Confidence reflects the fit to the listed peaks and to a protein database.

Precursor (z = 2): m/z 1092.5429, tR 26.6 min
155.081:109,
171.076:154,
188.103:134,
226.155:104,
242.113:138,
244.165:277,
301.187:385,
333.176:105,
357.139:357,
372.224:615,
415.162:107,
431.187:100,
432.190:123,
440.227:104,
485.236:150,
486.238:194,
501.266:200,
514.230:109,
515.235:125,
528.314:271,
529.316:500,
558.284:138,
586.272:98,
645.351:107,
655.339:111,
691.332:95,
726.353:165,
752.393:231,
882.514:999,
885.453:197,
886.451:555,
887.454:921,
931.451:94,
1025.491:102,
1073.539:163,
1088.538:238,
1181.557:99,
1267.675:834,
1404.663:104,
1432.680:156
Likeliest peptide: GETGPAGRP[Oxidation]GEVGPPGPPGPAGEK 35%; alternatively none of these 65%
Matched peaks:
mz,ion
752.39,y8
501.27,y5
726.35,b8
1432.68,b16
558.28,y6
655.34,y7
333.18,y3
1181.56,b13

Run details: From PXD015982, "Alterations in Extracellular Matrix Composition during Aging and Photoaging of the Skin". The material is from Homo sapiens. Sample details: material: skin, inner arm (sun-protected); extract: insoluble ECM fraction (CNBr digest). Peptides were generated by digestion with trypsin. The data come from LTQ Orbitrap Velos.